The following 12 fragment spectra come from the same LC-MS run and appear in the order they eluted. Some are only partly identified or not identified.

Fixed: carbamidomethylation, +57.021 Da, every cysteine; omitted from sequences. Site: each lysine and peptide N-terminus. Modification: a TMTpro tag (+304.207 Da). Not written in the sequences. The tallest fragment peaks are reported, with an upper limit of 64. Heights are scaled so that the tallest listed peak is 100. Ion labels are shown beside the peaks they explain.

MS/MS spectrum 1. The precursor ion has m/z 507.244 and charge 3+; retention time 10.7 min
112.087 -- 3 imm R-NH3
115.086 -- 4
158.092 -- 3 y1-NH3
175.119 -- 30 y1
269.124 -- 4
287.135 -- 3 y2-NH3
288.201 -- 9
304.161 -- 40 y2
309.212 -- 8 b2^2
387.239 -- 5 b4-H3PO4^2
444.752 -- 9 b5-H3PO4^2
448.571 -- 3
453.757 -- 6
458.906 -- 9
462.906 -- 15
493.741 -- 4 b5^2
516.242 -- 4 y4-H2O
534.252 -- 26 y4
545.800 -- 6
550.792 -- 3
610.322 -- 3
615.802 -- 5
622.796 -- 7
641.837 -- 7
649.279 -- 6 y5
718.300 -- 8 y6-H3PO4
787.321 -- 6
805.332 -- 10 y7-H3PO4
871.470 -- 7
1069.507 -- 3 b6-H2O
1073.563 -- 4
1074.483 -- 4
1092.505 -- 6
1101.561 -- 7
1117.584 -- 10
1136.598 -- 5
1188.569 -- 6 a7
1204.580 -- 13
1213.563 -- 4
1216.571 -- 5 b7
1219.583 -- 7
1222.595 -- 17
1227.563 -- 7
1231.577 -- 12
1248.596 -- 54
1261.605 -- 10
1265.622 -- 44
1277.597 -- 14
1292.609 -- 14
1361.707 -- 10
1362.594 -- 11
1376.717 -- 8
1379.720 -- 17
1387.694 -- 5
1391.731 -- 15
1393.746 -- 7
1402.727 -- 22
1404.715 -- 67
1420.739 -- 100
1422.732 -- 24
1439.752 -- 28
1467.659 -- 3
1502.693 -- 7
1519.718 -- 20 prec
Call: RRSS(ph)DTEER, 0.80; or RRS(ph)SDTEER, 0.20
Same sequence; the site is what is uncertain.
Source protein: NEDD4-binding protein 1 (N4bp1, Q6A037)
Position in protein: 284-292
Measured neutral mass: 1518.710 Da

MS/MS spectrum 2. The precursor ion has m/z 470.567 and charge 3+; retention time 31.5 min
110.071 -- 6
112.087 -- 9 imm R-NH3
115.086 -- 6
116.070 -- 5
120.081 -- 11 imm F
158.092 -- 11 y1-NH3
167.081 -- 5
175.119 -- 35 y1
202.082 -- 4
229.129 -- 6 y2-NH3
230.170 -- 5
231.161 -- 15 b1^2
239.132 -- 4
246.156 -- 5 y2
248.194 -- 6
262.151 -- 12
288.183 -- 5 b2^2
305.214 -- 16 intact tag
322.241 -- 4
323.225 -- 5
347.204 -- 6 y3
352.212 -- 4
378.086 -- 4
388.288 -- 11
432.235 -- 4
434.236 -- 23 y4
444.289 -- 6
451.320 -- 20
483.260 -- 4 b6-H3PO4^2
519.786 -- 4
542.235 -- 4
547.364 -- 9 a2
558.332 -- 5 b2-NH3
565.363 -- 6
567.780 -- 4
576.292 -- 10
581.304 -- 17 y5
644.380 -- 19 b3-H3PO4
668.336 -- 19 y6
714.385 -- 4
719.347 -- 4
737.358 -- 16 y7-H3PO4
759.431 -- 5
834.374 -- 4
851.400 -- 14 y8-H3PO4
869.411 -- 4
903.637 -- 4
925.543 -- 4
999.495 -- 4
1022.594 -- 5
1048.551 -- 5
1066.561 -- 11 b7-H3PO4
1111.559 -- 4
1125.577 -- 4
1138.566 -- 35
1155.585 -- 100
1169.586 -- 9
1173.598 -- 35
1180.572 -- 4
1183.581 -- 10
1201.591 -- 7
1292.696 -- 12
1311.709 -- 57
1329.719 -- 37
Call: RNS(ph)SFSTAR, 0.98
Formula: C49[13C]7H94N17[15N]2O21P
Explained intensity: 34%
Source protein: SH3 and PX domain-containing protein 2A (Sh3pxd2a, O89032)
Position in protein: 1005-1013
Measured neutral mass: 1408.679 Da
Order taken from the database: none

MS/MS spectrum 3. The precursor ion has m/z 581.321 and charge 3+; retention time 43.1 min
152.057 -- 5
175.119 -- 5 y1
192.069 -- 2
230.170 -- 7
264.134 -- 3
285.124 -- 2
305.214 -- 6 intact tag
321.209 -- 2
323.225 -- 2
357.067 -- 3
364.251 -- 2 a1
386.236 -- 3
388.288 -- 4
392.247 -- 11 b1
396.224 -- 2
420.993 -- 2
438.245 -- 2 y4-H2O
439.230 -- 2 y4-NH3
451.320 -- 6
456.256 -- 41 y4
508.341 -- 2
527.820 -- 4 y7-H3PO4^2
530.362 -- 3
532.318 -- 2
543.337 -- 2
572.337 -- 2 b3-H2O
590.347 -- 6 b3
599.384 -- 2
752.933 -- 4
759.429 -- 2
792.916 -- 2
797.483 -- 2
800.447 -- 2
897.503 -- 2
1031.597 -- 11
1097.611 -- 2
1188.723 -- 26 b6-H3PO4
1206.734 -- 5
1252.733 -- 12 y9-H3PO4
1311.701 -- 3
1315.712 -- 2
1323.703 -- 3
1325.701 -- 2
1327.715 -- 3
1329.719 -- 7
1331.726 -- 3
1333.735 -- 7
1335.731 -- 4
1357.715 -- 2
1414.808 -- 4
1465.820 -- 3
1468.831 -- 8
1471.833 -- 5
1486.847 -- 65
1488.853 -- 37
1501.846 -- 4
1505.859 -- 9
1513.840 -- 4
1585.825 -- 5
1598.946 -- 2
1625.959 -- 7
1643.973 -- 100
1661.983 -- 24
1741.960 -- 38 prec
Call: SPTPKS(ph)PPSR, 0.90
Formula: C61[13C]14H127N16[15N]4O24P
Explained intensity: 28%
Source protein: Alpha-parvin (Parva, Q9EPC1)
Position in protein: 14-23
Measured neutral mass: 1740.941 Da
Order taken from the database: P2-T3, P4-S6, P7-S9

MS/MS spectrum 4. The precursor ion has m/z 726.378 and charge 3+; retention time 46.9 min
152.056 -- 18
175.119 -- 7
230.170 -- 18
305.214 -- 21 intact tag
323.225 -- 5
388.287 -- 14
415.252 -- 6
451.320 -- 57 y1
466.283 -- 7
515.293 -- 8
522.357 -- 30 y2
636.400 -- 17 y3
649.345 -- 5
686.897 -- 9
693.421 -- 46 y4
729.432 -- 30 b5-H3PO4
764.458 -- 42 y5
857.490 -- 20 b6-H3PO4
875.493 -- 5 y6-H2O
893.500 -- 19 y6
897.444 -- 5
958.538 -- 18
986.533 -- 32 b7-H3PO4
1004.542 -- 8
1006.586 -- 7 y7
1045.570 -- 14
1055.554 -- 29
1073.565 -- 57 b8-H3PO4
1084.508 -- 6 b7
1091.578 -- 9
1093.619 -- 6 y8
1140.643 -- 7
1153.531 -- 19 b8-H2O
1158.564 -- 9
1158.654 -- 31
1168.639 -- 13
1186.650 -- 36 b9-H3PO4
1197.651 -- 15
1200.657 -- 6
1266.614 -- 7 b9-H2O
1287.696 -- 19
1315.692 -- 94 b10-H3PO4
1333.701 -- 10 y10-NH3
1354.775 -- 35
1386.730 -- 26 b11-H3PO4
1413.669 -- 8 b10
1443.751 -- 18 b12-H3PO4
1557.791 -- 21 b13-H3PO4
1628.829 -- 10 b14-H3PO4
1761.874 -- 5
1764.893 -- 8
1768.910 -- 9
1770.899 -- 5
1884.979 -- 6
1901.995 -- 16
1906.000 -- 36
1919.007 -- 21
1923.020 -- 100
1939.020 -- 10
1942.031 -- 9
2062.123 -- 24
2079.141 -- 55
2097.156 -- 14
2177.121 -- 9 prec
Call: RAAGS(ph)QESLEAGNAK, 0.99
Formula: C75[13C]14H152N23[15N]4O33P
Explained intensity: 51%
Source protein: Sister chromatid cohesion protein PDS5 homolog A (Pds5a, Q6A026)
Position in protein: 1296-1310
Measured neutral mass: 2176.112 Da
Order taken from the database: R1-E7

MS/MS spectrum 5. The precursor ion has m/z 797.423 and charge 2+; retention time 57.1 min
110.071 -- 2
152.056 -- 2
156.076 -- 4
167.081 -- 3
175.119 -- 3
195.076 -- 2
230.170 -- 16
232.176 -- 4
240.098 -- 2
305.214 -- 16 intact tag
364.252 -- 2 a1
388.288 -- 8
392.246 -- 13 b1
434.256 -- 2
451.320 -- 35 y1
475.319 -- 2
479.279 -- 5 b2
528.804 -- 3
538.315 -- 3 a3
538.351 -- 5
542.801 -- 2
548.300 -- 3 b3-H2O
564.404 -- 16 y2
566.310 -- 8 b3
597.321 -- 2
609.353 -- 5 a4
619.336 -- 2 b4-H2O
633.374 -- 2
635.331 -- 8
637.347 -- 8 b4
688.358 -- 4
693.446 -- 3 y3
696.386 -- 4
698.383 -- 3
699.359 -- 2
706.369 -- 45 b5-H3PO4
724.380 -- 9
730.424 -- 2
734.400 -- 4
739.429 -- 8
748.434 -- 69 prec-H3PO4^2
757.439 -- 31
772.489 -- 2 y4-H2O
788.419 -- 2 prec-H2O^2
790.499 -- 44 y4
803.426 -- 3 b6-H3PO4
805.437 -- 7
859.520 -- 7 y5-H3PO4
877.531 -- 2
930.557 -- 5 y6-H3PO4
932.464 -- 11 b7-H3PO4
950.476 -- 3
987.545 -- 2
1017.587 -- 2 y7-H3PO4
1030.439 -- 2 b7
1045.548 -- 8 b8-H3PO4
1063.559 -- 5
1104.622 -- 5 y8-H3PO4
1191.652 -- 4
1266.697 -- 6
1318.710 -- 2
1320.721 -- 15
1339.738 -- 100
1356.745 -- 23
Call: SSSAS(ph)PELK, 0.99
Formula: C53[13C]14H115N12[15N]4O25P
Explained intensity: 51%
Source protein: Serine/arginine repetitive matrix protein 2 (Srrm2, Q8BTI8)
Position in protein: 1376-1384
Measured neutral mass: 1592.831 Da
Order taken from the database: none

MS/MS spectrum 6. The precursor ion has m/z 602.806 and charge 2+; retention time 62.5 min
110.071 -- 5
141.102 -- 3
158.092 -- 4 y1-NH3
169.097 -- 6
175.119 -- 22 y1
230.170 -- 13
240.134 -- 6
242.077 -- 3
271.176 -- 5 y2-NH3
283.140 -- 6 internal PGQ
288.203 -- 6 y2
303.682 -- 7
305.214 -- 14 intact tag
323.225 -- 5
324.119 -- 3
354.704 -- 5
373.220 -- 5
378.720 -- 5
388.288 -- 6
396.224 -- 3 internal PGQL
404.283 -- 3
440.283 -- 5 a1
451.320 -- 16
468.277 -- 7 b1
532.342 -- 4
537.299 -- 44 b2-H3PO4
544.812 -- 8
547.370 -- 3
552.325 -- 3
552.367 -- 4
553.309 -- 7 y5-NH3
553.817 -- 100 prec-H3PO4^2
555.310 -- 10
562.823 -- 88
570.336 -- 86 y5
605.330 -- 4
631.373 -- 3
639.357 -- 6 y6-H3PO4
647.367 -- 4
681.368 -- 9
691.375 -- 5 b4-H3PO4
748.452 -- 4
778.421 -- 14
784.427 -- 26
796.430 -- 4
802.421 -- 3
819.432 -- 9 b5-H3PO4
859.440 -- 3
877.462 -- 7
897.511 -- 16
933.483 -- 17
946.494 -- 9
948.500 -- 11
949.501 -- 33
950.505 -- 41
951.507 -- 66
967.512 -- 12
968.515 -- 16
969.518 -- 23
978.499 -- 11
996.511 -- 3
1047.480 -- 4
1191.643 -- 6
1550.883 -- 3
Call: YS(ph)PGQLR, 0.99
Formula: C44[13C]7H83N12[15N]2O17P
Explained intensity: 37%
Source protein: Matrix-remodeling-associated protein 7 (Mxra7, Q9CZH7)
Position in protein: 117-123
Measured neutral mass: 1203.597 Da
Order taken from the database: P3-Q5

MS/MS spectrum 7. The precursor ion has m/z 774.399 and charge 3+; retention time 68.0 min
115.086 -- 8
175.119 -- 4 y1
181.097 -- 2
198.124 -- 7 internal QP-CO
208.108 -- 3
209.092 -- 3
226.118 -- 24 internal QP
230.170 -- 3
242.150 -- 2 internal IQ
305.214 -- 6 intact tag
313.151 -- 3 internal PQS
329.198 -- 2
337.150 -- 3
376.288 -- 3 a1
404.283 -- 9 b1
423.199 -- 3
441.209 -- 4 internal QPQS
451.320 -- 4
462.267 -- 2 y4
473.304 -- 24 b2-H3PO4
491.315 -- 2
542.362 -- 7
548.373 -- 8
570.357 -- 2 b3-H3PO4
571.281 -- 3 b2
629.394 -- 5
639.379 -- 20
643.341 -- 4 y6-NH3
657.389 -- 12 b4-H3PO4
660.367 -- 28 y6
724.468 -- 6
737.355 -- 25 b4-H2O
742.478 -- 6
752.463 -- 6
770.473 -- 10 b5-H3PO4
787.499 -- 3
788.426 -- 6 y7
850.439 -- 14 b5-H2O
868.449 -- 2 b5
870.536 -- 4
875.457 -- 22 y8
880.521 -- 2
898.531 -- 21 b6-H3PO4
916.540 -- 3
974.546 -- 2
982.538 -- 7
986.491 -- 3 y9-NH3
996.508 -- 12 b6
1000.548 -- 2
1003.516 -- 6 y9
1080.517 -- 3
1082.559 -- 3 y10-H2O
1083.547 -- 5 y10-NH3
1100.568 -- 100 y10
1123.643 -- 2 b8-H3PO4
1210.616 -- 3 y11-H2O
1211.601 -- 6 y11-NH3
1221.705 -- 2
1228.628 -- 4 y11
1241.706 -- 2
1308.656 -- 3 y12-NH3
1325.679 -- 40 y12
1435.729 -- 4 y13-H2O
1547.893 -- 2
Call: VS(ph)PSIQPQPQSQPTSLSR, 0.99
Formula: C90[13C]7H163N26[15N]2O35P
Explained intensity: 78%
Source protein: Tensin-1 (Tns1, E9Q0S6)
Position in protein: 153-170
Measured neutral mass: 2320.175 Da
Order taken from the database: P3-I5, P13-T14, S15-S17

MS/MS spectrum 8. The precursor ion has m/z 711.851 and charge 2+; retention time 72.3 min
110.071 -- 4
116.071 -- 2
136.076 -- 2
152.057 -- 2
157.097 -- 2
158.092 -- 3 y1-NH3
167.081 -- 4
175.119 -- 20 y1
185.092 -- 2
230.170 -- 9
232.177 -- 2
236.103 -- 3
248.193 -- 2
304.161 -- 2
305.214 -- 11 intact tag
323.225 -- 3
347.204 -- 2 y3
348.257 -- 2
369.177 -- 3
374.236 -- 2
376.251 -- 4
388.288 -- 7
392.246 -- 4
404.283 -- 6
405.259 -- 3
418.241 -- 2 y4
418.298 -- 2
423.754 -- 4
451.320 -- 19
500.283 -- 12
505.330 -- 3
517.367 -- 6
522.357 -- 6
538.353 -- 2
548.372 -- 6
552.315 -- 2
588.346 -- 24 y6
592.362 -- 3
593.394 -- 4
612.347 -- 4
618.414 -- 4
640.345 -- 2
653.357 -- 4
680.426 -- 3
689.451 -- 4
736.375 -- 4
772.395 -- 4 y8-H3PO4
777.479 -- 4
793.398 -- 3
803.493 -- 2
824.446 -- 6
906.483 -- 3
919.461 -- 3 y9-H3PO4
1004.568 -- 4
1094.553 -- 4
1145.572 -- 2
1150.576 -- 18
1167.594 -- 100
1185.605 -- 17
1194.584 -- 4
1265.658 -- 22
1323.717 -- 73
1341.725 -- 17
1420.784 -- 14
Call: TFS(ph)DGLAATR, 0.85
Formula: C52[13C]7H97N14[15N]2O22P
Explained intensity: 13%
Source protein: Pleckstrin homology-like domain family B member 1 (Phldb1, Q6PDH0)
Position in protein: 429-438
Measured neutral mass: 1421.687 Da
Order taken from the database: T1-D4, G5-L6, A8-T9

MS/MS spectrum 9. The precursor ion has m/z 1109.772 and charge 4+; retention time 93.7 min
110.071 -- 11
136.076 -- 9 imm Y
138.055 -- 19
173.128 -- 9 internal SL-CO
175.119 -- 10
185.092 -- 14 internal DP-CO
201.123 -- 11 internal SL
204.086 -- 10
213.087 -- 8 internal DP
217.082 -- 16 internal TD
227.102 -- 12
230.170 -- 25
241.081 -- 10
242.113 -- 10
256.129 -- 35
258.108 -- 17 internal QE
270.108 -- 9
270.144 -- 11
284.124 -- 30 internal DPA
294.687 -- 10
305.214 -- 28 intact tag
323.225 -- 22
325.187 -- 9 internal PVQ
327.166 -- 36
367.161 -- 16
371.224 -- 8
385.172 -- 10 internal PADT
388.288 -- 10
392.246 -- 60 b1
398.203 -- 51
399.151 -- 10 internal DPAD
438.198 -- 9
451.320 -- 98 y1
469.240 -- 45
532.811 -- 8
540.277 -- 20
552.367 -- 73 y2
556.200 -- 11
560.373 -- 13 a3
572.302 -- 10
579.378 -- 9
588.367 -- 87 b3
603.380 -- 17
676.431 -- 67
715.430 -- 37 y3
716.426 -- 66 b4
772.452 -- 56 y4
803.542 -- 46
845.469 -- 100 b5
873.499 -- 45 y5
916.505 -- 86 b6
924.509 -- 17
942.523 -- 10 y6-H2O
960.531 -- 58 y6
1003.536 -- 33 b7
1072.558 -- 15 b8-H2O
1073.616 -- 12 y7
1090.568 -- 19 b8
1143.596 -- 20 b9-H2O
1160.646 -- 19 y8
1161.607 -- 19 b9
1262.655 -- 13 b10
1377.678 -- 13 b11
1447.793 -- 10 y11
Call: SPVQEASSATDTDTNS(ph)QEDPADTASVSSLSLSTGYTK, 0.30; or SPVQEASSATDTDTNSQEDPADTAS(ph)VSSLSLSTGYTK, 0.25; or SPVQEASSATDTDT(ph)NSQEDPADTASVSSLSLSTGYTK, 0.15; or SPVQEASSATDTDTNSQEDPADT(ph)ASVSSLSLSTGYTK, 0.15
Same sequence; the site is what is uncertain.
Measured neutral mass: 4435.059 Da

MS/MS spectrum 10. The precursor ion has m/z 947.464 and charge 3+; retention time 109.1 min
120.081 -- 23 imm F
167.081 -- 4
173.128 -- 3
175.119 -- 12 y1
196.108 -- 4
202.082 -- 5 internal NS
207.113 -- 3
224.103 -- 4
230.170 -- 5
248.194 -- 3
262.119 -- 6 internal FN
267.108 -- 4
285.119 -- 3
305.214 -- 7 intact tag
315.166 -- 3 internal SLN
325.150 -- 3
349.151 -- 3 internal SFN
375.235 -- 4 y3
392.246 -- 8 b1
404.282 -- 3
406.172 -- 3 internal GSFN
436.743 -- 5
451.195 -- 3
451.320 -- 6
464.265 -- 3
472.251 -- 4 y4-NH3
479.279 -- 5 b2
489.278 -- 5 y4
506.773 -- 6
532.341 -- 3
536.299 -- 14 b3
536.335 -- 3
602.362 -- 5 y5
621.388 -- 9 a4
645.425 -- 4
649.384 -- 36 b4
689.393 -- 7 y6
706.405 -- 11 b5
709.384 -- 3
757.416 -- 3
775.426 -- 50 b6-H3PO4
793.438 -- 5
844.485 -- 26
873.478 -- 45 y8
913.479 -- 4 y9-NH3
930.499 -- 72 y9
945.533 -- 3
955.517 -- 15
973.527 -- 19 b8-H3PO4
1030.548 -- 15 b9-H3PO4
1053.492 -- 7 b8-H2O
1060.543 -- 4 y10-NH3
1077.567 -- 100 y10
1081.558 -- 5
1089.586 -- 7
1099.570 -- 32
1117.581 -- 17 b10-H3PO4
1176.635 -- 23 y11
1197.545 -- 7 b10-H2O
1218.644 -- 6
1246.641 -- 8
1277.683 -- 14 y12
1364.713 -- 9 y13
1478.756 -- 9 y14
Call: SSGLGS(ph)PTGSFNSTVFGPSSLNSLR, 0.90; or SSGLGSPT(ph)GSFNSTVFGPSSLNSLR, 0.05
Same sequence; the site is what is uncertain.
Formula: C113[13C]7H192N31[15N]2O44P
Explained intensity: 76%
Source protein: Forkhead box protein O3 (Foxo3, Q9WVH4)
Position in protein: 419-443
Measured neutral mass: 2839.370 Da
Order taken from the database: S6-F11, P18-S19, S23-L24

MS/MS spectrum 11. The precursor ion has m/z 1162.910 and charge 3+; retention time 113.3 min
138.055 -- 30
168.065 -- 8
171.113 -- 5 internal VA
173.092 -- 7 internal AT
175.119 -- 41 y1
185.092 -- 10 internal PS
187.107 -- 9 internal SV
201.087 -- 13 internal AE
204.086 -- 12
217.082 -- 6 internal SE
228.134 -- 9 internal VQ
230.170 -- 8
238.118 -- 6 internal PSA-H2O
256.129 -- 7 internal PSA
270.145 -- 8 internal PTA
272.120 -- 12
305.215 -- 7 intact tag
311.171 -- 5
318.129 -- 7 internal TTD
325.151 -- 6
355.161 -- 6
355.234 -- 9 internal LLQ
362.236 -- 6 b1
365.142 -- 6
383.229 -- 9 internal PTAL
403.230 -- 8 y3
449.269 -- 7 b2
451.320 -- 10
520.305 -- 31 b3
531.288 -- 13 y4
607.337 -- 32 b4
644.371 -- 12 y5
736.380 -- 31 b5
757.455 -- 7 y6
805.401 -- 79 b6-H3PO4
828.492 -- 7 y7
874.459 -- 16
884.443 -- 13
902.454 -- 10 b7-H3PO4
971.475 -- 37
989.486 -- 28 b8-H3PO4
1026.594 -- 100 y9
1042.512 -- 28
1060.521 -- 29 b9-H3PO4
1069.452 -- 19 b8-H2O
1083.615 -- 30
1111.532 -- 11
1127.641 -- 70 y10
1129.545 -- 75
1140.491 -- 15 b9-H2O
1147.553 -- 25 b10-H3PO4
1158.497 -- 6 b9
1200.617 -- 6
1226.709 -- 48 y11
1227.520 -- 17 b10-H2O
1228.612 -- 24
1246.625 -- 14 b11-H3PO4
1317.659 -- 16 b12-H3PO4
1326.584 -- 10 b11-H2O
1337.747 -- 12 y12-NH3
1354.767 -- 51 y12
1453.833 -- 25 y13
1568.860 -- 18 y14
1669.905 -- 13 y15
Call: GSASES(ph)PSASVAEATTTDVQVTPTALLQLDR, 0.99
Formula: C137[13C]7H242N37[15N]2O58P
Explained intensity: 73%
Source protein: Ribosomal L1 domain-containing protein 1 (Rsl1d1, Q8BVY0)
Position in protein: 3-33
Measured neutral mass: 3485.708 Da
Order taken from the database: S6-A9, S10-T16, P23-T24, L29-D30

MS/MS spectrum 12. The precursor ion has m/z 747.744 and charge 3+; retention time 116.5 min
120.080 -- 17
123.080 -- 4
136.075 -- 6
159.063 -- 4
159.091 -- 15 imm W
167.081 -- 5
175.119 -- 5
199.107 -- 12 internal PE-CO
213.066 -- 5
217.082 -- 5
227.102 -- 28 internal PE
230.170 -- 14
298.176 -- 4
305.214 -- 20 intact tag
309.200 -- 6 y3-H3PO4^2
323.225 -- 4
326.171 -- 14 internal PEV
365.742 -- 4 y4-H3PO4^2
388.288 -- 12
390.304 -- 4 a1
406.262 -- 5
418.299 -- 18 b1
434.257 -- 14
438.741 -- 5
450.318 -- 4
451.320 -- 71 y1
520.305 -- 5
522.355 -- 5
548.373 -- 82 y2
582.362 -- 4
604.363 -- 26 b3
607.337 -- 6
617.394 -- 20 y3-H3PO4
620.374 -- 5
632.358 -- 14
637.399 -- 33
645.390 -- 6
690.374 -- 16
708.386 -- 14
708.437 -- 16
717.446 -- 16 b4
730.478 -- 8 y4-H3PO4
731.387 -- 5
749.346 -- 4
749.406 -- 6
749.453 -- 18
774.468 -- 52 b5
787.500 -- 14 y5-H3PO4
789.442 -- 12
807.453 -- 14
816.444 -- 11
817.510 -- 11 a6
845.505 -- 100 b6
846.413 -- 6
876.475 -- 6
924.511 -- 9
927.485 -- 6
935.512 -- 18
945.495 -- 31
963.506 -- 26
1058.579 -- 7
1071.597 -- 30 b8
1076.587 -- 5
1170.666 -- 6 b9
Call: IGELGAPEVWGLS(ph)PK, 0.99
Formula: C88[13C]14H164N19[15N]4O30P
Explained intensity: 57%
Measured neutral mass: 2240.210 Da
Order taken from the database: G2-E3, P7-E8, W10-S13

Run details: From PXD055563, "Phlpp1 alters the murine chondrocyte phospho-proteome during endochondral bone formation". Species: Mus musculus. Proteolysis was carried out with trypsin. Acquisition was done on Orbitrap Fusion Lumos.